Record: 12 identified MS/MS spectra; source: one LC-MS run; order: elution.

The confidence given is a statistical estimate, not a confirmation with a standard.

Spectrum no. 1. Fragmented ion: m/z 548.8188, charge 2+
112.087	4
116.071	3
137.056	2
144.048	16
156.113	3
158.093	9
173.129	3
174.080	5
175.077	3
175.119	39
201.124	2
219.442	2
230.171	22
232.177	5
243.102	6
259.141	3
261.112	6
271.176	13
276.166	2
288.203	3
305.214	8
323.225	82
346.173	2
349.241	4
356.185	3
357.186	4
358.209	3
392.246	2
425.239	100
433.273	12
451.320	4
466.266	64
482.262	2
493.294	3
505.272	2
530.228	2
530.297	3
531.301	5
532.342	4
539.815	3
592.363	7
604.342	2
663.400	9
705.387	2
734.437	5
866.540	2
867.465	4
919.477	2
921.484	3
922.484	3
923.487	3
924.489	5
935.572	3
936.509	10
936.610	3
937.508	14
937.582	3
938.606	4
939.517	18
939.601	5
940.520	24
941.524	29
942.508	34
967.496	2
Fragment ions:
175.119  y1
276.166  y2
505.272  y5
604.342  y6
705.387  y7
392.246  b1
493.294  b2
592.363  b3
663.400  b4
734.437  b5
158.093  y1-NH3
259.141  y2-NH3
346.173  y3-NH3
539.815  precursor-H2O²⁺
112.087  immonium R-NH3
305.214  tag ion
Candidate peptides: {"(+304.21)-STVAASTR": "90%"}

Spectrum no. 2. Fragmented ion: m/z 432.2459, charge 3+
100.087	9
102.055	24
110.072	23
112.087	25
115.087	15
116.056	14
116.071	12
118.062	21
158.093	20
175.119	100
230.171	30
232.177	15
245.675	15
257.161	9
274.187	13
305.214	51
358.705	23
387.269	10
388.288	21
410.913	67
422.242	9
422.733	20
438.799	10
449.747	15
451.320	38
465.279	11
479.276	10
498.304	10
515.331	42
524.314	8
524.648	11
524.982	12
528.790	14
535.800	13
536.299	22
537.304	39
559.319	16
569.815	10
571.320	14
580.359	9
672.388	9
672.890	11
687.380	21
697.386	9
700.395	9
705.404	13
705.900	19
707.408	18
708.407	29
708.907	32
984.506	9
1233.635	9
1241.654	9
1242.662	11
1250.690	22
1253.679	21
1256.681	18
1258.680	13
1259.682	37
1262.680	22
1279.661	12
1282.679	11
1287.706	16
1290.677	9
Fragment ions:
175.119  y1
274.187  y2
387.269  y3
515.331  y4
687.380  y6
422.242  y7²⁺
158.093  y1-NH3
257.161  y2-NH3
498.304  y4-NH3
580.359  a2
410.913  precursor-CH4SO³⁺
112.087  immonium R-NH3
305.214  tag ion
Candidate peptides: {"(+304.21)-M(+15.99)RGDQLVR": "99%"}

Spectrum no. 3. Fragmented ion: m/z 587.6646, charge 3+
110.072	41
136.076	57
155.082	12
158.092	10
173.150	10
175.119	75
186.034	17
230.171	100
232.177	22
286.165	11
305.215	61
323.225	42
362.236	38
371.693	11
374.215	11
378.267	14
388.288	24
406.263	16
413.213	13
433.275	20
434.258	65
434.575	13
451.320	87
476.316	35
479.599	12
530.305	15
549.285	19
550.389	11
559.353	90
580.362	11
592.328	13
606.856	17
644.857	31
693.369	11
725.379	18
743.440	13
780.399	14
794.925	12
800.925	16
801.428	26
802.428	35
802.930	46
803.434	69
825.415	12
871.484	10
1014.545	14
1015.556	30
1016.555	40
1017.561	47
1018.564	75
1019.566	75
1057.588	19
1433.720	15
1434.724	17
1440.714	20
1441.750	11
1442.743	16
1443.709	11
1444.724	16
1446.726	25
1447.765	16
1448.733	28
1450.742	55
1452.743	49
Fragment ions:
175.119  y1
374.215  y3
530.305  y5
693.369  y6
780.399  y7
606.856  y8²⁺
434.258  b1
549.285  b2
644.857  b6²⁺
158.092  y1-NH3
406.263  a1
136.076  immonium Y
305.215  tag ion
Candidate peptides: {"(+304.21)-EDK(+304.21)SYGVAQR": "98%"}

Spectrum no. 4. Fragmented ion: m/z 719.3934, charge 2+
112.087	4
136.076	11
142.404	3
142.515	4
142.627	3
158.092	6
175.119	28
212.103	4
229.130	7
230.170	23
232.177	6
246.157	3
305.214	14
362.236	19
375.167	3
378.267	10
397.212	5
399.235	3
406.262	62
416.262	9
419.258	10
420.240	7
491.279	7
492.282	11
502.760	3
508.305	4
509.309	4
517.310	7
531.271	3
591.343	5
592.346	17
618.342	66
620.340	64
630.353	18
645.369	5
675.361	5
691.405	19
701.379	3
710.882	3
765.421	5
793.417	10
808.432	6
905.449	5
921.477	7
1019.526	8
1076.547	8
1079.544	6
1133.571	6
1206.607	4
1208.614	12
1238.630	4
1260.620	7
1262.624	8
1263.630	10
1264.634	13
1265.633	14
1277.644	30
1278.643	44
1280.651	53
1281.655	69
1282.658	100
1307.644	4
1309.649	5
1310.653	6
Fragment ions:
175.119  y1
246.157  y2
416.262  y4
517.310  y5
645.369  y6
808.432  y7
1019.526  y9
1076.547  y10
362.236  b1
419.258  b2
630.353  b4
793.417  b5
921.477  b6
1079.544  b8
158.092  y1-NH3
229.130  y2-NH3
399.235  y4-NH3
905.449  y8-NH3
765.421  a5
710.882  precursor-NH3²⁺
112.087  immonium R-NH3
136.076  immonium Y
305.214  tag ion
Candidate peptides: {"(+304.21)-GGPNYQTGLAR": "99%"}

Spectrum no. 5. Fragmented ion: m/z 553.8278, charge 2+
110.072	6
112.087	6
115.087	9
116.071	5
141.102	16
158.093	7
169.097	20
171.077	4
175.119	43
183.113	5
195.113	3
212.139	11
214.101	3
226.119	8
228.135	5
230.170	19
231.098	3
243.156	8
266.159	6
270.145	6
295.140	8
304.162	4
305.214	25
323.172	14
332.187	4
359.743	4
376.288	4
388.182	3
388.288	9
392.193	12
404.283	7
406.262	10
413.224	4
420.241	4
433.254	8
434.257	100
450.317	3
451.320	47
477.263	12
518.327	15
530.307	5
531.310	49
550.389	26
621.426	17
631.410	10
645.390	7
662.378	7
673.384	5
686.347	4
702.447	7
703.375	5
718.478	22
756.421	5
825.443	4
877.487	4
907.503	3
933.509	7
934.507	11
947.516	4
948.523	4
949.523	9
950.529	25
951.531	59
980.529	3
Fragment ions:
175.119  y1
304.162  y2
703.375  y6
404.283  b1
518.327  b2
631.410  b3
702.447  b4
158.093  y1-NH3
388.182  y3-NH3
686.347  y6-NH3
376.288  a1
112.087  immonium R-NH3
305.214  tag ion
Candidate peptides: {"(+304.21)-VNLATER": "90%"}

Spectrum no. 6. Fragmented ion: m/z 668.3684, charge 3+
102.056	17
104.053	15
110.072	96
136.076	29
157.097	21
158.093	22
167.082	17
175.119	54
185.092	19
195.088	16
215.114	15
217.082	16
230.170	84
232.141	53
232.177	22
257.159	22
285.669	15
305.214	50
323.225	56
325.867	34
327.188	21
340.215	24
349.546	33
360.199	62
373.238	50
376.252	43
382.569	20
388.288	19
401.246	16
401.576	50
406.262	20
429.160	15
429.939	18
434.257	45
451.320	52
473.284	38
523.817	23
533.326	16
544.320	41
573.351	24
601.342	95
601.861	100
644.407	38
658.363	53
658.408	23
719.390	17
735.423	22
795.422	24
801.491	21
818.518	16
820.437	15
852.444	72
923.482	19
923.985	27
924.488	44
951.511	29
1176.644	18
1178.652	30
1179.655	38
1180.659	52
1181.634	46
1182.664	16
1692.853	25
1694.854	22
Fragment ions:
451.320  y1
818.518  y4
434.257  b1
533.326  b2
719.390  b4
820.437  b5
801.491  y4-NH3
401.246  y4-NH3²⁺
406.262  a1
102.056  immonium E
104.053  immonium M
136.076  immonium Y
305.214  tag ion
Candidate peptides: {"(+304.21)-EVGETMAYPNRK(+304.21)": "90%"}
Likely interfering peptide: (+304.21)-TTIDAGLGQR/2 at m/z 668.38, with y1 175.119, y3 360.199, y4 473.284, y6 601.342, b4 735.423

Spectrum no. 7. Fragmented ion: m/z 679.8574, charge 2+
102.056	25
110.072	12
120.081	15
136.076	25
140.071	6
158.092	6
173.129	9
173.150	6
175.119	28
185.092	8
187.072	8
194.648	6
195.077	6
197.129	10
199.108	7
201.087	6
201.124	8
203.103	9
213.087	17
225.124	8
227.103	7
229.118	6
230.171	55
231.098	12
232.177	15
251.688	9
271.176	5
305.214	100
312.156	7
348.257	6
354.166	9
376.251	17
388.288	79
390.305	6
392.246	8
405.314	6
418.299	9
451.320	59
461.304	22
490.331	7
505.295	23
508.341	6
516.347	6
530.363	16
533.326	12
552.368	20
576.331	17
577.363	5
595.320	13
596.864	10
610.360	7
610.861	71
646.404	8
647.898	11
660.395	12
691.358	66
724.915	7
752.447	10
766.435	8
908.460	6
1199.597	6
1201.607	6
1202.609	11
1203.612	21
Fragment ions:
175.119  y1
595.320  y5
392.246  b1
908.460  b6
158.092  y1-NH3
271.176  y2-NH3
354.166  y6-NH3²⁺
102.056  immonium E
136.076  immonium Y
305.214  tag ion
Candidate peptides: {"(+304.21)-SWGESGYLR": "90%"}

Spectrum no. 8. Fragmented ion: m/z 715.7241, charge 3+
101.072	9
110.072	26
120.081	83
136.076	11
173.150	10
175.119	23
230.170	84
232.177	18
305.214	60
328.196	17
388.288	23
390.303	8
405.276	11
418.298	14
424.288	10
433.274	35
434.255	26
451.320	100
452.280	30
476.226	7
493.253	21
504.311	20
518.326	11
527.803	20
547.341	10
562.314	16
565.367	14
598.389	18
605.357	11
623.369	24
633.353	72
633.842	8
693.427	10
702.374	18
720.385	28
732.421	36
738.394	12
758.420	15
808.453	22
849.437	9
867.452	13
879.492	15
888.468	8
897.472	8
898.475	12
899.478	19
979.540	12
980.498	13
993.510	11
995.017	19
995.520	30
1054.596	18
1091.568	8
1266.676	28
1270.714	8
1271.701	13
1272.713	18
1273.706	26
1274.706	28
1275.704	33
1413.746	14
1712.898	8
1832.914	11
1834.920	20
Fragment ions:
175.119  y1
493.253  y4
1054.596  y6
527.803  y6²⁺
1266.676  y8
633.842  y8²⁺
1413.746  y9
1712.898  y12
433.274  b1
504.311  b2
633.353  b3
732.421  b4
879.492  b5
1091.568  b7
476.226  y4-NH3
405.276  a1
605.357  a3
101.072  immonium Q
120.081  immonium F
305.214  tag ion
Candidate peptides: {"(+304.21)-QAEVFPDK(+304.21)ENFGR": "99%"}

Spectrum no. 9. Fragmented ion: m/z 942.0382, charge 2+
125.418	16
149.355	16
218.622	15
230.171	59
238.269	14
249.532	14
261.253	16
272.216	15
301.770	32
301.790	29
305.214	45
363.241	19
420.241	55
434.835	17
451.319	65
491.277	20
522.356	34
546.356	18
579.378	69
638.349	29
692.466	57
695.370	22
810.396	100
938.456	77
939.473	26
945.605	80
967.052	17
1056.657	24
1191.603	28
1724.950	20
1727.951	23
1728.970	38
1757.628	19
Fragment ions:
451.319  y1
522.356  y2
579.378  y3
692.466  y4
945.605  y7
420.241  b1
491.277  b2
638.349  b3
695.370  b4
810.396  b5
938.456  b6
1191.603  b9
305.214  tag ion
Candidate peptides: {"(+304.21)-DAFGDQPGVLGAK(+304.21)": "90%"}

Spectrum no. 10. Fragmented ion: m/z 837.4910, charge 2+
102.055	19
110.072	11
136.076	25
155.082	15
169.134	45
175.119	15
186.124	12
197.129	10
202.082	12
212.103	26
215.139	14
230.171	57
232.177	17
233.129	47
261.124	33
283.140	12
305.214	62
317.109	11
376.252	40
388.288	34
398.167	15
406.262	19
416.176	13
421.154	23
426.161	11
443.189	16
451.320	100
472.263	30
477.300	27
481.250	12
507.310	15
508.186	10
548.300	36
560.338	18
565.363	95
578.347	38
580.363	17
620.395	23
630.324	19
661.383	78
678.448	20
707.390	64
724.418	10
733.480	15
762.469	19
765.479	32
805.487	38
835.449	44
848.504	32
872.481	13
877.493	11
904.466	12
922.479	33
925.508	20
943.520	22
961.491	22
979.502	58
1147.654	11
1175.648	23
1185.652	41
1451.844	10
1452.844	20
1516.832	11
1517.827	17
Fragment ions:
451.320  y1
580.363  y2
406.262  b1
507.310  b2
620.395  b3
733.480  b4
848.504  b5
762.469  y4-CH4SO
877.493  y5-CH4SO
805.487  precursor-CH4SO²⁺
102.055  immonium E
305.214  tag ion
Candidate peptides: {"(+304.21)-TTLLDM(+15.99)VEK(+304.21)": "90%"}

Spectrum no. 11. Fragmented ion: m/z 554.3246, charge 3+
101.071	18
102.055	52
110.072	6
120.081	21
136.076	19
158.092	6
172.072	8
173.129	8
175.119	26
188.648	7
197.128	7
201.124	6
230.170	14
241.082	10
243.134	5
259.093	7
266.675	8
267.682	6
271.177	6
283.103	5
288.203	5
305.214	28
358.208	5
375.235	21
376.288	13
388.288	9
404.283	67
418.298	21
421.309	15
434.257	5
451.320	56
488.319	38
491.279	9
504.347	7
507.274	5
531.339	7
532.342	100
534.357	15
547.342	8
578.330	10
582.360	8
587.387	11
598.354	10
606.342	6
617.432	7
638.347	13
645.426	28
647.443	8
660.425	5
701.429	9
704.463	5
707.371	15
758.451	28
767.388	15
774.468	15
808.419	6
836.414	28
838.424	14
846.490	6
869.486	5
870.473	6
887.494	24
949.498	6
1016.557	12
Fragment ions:
175.119  y1
288.203  y2
375.235  y3
488.319  y4
587.387  y5
701.429  y6
758.451  y7
887.494  y8
404.283  b1
532.342  b2
645.426  b3
774.468  b4
158.092  y1-NH3
271.177  y2-NH3
358.208  y3-NH3
869.486  y8-H2O
870.473  y8-NH3
376.288  a1
504.347  a2
617.432  a3
172.072  int(GN)
173.129  int(LS-CO)
201.124  int(LS)
241.082  int(EE-H2O)
243.134  int(IE)
259.093  int(EE)
101.071  immonium Q
102.055  immonium E
305.214  tag ion
Candidate peptides: {"(+304.21)-VQIEEGNVLSIR": "99%"}

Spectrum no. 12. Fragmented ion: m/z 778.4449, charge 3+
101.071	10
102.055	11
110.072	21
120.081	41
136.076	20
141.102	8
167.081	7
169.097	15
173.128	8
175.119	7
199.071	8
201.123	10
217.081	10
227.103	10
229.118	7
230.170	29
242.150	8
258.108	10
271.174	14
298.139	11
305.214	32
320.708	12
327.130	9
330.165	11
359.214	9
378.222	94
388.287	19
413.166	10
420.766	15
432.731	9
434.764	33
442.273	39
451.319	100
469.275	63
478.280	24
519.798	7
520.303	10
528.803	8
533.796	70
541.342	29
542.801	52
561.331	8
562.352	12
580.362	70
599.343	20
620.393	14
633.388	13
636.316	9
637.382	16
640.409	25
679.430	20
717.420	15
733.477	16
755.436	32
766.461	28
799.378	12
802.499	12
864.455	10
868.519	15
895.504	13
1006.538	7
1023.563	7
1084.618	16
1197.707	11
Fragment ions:
451.319  y1
580.362  y2
679.430  y3
766.461  y4
895.504  y5
1023.563  y6
442.273  b1
541.342  b2
271.174  b2²⁺
640.409  b3
320.708  b3²⁺
755.436  b4
378.222  b4²⁺
868.519  b5
434.764  b5²⁺
478.280  b6²⁺
542.801  b7²⁺
599.343  b8²⁺
562.352  y2-H2O
1006.538  y6-NH3
469.275  b6-H2O²⁺
533.796  b7-H2O²⁺
173.128  int(LS-CO)
199.071  int(SE-H2O)
201.123  int(LS)
217.081  int(SE)
229.118  int(DL)
242.150  int(IQ)
258.108  int(QE)
330.165  int(LSE)
101.071  immonium Q
102.055  immonium E
110.072  immonium H
305.214  tag ion
Candidate peptides: {"(+304.21)-HVVDLSELIQESVEK(+304.21)": "99%"}

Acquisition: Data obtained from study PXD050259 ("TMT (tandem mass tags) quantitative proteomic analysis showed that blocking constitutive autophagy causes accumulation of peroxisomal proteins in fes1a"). Origin (species): Arabidopsis thaliana. Conditions of this sample: material: seedlings; medium: MS solid medium. Proteins were proteolysed with trypsin. The mass spectrometer used was Q Exactive HF, with HCD as the fragmentation method.